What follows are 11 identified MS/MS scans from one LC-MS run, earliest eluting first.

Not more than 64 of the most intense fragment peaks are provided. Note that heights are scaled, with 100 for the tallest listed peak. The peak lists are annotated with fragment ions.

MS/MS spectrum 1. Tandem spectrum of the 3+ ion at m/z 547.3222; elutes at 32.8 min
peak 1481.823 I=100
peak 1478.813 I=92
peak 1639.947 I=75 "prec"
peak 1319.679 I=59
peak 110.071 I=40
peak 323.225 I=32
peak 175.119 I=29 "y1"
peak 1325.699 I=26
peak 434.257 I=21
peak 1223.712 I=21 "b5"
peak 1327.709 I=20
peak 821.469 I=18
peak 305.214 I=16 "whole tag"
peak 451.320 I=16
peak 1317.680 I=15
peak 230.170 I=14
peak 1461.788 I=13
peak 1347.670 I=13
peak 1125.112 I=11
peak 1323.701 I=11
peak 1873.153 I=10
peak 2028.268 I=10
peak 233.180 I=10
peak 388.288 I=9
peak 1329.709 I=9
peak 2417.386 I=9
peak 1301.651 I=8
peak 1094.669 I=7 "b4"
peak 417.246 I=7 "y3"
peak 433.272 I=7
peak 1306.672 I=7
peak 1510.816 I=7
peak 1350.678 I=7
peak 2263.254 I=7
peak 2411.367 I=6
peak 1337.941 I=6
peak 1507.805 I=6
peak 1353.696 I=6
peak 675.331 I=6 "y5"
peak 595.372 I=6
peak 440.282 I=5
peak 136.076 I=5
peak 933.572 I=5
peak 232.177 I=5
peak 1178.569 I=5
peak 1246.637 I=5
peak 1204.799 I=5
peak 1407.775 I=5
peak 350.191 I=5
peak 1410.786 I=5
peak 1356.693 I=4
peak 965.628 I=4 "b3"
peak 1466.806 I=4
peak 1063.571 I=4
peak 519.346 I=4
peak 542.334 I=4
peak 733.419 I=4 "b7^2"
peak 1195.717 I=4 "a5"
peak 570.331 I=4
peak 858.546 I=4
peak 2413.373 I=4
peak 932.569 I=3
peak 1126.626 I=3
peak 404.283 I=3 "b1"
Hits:
1) [+304.2071]-VK[+304.2071]EEEIER (prob. 0.90)
Molecular formula: C59[13C]14H124N14[15N]4O23 | Mass error: +0.6 ppm | Precursor neutral mass: 1638.945 Da

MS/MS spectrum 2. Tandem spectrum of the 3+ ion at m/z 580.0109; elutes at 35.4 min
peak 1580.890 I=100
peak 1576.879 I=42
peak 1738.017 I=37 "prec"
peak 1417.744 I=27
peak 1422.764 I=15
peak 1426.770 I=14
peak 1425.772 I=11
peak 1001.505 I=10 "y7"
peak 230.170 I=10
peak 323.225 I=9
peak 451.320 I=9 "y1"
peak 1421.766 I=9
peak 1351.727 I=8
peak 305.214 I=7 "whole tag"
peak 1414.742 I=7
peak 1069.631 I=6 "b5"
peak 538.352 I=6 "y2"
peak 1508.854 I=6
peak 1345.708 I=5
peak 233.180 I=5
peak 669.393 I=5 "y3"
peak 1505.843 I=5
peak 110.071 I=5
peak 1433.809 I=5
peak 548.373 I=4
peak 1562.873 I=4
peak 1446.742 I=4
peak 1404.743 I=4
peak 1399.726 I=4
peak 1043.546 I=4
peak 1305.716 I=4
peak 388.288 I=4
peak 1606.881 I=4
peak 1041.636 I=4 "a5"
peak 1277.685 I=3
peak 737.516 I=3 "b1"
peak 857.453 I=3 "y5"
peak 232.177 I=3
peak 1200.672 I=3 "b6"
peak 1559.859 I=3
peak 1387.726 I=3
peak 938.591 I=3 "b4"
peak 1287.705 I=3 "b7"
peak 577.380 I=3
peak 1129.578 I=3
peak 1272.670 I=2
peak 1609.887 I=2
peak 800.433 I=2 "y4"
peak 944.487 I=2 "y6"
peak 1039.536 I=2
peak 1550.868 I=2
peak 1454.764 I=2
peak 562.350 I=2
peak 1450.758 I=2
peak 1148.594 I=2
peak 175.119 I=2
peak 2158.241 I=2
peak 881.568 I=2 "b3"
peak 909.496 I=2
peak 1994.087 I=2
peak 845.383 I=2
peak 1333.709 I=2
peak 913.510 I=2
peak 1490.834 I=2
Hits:
1) [+304.2071]-K[+304.2071]GSGMMSK[+304.2071] (prob. 0.90)
Molecular formula: C56[13C]21H135N13[15N]6O20S2 | Mass error: +0.6 ppm | Precursor neutral mass: 1737.011 Da

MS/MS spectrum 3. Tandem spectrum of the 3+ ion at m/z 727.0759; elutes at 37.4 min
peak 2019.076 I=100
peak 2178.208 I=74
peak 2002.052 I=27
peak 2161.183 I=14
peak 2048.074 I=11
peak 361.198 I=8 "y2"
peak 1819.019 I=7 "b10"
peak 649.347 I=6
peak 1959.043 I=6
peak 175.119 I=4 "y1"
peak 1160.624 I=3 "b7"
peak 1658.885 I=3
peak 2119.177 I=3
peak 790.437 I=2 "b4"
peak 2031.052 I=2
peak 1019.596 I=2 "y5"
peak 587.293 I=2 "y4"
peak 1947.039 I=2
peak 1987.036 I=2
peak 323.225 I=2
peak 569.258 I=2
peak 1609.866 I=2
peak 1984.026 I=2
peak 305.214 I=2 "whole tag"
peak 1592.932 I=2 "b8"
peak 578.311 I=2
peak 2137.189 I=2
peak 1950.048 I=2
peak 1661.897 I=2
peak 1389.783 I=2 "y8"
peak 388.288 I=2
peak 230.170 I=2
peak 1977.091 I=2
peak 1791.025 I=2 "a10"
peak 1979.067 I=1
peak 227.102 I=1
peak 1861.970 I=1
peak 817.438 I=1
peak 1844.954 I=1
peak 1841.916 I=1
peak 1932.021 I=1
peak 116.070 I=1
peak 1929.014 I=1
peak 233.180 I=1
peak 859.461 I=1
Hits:
1) [+304.2071]-AREELQEK[+304.2071]PEWR (prob. 0.90)
Molecular formula: C84[13C]14H157N23[15N]4O28 | Mass error: +0.7 ppm | Precursor neutral mass: 2178.206 Da

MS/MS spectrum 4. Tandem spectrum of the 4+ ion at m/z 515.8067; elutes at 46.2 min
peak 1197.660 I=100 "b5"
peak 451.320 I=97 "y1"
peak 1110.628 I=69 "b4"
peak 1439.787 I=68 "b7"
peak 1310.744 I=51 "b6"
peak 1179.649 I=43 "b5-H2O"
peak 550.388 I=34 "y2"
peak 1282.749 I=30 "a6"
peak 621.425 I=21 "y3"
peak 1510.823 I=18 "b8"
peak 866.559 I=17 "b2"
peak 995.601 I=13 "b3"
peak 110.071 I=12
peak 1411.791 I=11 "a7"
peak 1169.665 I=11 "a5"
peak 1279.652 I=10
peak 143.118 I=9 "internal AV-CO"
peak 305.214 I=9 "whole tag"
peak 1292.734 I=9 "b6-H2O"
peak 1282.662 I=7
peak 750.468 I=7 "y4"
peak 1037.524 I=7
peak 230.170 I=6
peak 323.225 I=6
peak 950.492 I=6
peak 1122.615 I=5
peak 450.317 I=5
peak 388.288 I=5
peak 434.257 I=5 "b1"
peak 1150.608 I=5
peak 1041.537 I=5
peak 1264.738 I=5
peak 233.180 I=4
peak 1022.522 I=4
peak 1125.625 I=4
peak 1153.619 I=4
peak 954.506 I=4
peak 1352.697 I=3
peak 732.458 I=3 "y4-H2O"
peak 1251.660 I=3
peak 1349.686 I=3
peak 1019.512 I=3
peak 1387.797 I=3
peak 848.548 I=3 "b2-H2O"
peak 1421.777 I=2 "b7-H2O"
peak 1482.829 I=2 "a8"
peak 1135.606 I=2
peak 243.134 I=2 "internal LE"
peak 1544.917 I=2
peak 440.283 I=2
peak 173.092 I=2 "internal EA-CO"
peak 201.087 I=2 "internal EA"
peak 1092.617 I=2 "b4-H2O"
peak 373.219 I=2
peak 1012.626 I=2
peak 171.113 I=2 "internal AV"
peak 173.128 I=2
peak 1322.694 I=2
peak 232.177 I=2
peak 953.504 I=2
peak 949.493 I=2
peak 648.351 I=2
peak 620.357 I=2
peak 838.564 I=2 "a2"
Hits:
1) [+304.2071]-EK[+304.2071]EDSLEAVK[+304.2071] (prob. 0.99)
Molecular formula: C72[13C]21H157N15[15N]6O29 | Mass error: -0.3 ppm | Precursor neutral mass: 2059.198 Da

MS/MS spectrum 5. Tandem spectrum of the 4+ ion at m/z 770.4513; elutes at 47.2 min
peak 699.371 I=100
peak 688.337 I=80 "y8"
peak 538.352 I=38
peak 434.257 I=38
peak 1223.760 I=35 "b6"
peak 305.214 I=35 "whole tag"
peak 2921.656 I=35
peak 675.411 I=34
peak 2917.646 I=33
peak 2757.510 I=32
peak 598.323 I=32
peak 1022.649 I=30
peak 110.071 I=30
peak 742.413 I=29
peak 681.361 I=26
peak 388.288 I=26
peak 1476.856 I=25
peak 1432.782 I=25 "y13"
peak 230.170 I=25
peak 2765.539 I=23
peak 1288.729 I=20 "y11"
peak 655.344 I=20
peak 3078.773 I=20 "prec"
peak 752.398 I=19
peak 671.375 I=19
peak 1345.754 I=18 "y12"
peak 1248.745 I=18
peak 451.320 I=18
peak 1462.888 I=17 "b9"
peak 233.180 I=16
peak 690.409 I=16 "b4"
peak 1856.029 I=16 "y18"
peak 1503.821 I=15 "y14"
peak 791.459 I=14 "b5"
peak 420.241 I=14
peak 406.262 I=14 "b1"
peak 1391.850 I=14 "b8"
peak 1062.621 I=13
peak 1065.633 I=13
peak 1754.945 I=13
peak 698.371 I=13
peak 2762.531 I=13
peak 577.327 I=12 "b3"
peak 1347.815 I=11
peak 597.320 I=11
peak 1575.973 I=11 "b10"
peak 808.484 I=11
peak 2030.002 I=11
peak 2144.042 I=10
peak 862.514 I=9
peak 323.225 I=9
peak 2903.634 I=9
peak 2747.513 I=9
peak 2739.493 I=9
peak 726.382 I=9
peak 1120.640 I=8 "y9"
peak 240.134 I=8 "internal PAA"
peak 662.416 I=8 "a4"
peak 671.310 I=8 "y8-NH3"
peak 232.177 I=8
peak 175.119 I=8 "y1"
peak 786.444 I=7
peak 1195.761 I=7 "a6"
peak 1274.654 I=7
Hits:
1) [+304.2071]-TNGLTK[+304.2071]PAALASGPAK[+304.2071]PGGTGGSR (prob. 0.99)
Molecular formula: C115[13C]21H231N33[15N]6O40 | Mass error: -0.2 ppm | Precursor neutral mass: 3077.776 Da

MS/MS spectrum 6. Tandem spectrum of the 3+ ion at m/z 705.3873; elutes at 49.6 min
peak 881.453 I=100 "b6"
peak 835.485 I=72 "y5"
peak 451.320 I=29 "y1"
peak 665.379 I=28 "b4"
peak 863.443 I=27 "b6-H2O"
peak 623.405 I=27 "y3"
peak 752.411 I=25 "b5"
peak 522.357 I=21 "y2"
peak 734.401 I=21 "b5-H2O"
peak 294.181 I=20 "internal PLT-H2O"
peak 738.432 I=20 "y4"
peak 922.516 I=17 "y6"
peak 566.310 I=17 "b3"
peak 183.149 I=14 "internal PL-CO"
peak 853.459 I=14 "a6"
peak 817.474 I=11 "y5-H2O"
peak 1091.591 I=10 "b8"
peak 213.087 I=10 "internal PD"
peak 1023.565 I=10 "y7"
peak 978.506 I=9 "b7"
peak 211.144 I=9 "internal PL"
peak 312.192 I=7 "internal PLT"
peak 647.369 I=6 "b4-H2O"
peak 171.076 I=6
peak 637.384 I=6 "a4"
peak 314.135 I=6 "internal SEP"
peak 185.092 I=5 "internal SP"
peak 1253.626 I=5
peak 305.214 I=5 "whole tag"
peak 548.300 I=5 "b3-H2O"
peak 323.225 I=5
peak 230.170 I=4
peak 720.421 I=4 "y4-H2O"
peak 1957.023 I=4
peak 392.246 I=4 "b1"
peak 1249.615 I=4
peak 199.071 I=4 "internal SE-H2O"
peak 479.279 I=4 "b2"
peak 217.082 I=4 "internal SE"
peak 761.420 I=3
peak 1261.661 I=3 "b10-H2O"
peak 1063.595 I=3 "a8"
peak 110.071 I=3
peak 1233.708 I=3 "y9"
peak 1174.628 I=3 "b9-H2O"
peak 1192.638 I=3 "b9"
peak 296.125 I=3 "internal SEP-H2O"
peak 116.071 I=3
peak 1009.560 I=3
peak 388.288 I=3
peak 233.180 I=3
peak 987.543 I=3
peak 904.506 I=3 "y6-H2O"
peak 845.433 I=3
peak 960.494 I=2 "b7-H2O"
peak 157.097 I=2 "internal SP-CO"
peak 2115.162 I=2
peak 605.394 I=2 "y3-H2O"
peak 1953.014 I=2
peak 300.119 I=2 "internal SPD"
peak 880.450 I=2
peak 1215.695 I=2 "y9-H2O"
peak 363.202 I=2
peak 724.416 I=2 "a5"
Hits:
1) [+304.2071]-SSSVSEPLTSPDTAK[+304.2071] (prob. 0.99)
Molecular formula: C78[13C]14H154N18[15N]4O33 | Mass error: +0.0 ppm | Precursor neutral mass: 2113.140 Da

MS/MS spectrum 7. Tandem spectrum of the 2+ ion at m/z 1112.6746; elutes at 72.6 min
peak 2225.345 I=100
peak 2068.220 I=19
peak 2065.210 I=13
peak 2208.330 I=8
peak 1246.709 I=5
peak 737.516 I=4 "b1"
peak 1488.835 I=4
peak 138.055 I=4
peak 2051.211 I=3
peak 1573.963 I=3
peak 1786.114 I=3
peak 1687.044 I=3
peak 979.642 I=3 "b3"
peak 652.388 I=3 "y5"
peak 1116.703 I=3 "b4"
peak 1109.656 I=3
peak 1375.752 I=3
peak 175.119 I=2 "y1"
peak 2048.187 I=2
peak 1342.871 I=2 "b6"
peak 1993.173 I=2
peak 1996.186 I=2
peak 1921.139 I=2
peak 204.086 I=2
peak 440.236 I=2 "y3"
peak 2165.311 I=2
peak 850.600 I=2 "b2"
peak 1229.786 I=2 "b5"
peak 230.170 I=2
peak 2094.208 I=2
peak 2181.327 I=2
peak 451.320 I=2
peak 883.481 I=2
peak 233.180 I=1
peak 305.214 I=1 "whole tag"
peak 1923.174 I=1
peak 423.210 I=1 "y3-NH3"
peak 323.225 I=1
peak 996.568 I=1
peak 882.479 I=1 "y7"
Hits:
1) [+304.2071]-K[+304.2071]LEHLITELVHQR (prob. 0.90)
Molecular formula: C88[13C]14H172N24[15N]4O26 | Mass error: -0.1 ppm | Precursor neutral mass: 2223.335 Da

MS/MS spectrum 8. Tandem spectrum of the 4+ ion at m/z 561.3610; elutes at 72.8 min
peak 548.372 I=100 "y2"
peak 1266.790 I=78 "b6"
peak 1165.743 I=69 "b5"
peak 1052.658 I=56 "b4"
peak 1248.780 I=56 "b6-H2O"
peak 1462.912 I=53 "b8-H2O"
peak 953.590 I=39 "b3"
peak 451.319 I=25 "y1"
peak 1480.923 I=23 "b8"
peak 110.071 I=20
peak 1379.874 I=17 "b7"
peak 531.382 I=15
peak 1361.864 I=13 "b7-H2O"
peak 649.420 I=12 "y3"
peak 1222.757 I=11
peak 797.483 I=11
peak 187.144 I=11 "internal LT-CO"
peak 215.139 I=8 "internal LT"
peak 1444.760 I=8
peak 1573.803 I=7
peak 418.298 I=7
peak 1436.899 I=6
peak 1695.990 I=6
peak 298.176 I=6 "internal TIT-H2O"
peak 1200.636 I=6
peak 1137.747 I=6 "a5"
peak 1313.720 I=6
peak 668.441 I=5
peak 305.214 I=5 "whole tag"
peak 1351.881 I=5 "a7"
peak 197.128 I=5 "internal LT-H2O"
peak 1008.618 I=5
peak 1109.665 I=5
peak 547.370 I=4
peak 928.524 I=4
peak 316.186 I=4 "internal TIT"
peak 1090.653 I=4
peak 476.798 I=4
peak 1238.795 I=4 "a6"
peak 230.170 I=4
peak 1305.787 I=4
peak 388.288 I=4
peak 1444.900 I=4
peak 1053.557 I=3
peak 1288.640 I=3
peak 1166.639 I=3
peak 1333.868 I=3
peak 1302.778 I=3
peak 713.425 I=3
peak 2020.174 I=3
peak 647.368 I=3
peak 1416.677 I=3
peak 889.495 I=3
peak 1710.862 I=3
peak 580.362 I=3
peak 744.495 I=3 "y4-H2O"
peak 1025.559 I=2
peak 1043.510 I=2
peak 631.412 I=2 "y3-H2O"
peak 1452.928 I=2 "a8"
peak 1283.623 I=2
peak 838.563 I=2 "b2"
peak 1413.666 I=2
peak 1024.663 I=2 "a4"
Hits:
1) [+304.2071]-TK[+304.2071]DVLTITLTPK[+304.2071] (prob. 0.99)
Molecular formula: C84[13C]21H183N17[15N]6O28 | Mass error: +0.9 ppm | Precursor neutral mass: 2241.415 Da

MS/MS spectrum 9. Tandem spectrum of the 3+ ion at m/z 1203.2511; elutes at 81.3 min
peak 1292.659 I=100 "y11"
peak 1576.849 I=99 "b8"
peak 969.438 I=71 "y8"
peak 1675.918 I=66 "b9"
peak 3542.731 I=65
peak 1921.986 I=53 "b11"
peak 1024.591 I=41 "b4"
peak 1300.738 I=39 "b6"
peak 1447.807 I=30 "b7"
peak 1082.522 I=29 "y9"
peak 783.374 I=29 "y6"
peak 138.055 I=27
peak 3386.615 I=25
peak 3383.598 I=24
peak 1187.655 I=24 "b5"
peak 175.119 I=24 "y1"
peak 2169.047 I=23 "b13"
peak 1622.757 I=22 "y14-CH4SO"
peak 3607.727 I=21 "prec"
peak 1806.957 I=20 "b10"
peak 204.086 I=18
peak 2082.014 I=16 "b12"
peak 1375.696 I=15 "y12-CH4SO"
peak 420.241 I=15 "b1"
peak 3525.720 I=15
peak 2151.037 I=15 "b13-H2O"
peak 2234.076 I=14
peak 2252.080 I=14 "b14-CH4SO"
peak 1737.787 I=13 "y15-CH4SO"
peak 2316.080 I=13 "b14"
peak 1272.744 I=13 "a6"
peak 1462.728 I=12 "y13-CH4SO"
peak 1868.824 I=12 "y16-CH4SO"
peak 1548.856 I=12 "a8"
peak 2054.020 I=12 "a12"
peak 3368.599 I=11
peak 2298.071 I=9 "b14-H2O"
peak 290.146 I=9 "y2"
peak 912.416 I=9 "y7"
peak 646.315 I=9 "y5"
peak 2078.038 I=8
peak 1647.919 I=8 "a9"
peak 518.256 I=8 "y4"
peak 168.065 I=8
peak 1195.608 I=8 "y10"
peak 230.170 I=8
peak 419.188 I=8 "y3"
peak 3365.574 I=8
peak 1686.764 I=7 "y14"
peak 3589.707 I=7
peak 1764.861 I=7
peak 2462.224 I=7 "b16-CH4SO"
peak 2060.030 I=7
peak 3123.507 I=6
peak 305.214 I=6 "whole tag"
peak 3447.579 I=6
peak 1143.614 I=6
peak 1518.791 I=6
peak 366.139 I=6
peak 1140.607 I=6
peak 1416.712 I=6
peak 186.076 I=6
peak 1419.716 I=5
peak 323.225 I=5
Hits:
1) [+304.2071]-DGK[+304.2071]DYIFEVMDC[+57.0215]SM[+15.9949]PLIGEHQVEDR (prob. 0.99)
Molecular formula: C143[13C]14H245N35[15N]4O51S3 | Mass error: +0.7 ppm | Precursor neutral mass: 3606.731 Da

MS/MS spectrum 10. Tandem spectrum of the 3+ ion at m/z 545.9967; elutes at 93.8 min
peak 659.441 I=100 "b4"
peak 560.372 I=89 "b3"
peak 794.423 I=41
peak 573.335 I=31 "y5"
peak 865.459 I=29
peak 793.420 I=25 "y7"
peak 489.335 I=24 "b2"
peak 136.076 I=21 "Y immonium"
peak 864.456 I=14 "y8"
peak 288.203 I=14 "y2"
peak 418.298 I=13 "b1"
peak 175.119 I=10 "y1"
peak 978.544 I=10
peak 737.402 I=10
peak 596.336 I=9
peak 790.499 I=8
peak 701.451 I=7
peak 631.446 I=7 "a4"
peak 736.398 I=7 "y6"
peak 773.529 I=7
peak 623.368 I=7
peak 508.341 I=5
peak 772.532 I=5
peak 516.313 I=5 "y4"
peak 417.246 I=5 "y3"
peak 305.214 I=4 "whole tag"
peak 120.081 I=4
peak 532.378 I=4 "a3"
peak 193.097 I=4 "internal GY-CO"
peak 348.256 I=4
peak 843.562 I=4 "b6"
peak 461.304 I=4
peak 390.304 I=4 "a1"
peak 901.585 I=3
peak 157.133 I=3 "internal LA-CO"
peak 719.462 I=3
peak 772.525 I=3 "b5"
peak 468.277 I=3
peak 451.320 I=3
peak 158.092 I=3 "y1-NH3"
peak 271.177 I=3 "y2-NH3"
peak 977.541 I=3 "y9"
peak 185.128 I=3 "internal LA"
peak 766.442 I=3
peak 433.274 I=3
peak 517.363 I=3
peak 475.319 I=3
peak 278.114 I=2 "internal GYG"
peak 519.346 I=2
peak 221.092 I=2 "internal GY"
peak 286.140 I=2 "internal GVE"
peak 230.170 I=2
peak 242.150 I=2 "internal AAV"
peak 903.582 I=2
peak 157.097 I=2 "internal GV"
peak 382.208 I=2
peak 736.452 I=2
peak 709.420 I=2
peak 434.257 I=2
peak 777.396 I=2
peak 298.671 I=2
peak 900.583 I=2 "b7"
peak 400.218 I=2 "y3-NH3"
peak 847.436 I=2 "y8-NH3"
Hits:
1) [+304.2071]-LAAVLAGYGVELR (prob. 0.99)
Molecular formula: C69[13C]7H127N17[15N]2O20 | Mass error: +0.1 ppm | Precursor neutral mass: 1634.968 Da

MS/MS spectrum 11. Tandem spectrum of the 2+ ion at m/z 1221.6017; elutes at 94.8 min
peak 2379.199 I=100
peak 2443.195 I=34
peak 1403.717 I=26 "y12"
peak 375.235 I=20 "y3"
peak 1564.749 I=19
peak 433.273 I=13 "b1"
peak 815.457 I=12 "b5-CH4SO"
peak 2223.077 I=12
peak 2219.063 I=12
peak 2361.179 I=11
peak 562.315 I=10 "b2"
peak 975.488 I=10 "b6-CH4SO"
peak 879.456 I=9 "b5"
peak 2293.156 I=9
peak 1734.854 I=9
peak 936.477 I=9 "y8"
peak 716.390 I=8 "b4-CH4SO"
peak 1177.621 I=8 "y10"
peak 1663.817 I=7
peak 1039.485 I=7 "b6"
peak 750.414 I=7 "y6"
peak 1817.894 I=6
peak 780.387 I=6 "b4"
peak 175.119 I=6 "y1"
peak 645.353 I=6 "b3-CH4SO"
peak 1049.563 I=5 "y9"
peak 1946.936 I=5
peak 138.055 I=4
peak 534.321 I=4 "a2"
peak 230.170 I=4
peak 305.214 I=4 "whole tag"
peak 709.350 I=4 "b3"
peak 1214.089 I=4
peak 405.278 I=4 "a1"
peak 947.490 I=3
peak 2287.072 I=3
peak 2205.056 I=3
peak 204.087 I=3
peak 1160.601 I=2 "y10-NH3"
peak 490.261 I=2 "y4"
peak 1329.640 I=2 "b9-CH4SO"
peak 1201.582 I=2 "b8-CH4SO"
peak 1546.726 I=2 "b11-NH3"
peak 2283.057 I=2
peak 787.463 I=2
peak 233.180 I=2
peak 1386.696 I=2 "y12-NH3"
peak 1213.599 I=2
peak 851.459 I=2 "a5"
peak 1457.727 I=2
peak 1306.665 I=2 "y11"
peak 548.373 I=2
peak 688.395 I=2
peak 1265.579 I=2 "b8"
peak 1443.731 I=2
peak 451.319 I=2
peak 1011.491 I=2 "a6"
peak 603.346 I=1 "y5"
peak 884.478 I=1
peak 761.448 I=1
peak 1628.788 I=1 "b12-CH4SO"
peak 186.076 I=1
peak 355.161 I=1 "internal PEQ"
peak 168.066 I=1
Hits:
1) [+304.2071]-QEM[+15.9949]AVC[+57.0215]PEQLGEFLDSLR (prob. 0.99)
Molecular formula: C98[13C]7H169N25[15N]2O35S2 | Mass error: -0.1 ppm | Precursor neutral mass: 2441.189 Da

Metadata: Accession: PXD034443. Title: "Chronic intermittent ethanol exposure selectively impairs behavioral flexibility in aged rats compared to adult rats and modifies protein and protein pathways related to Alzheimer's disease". Sample source (organism): Rattus norvegicus. The digesting enzyme was trypsin. Instrument: Q Exactive HF.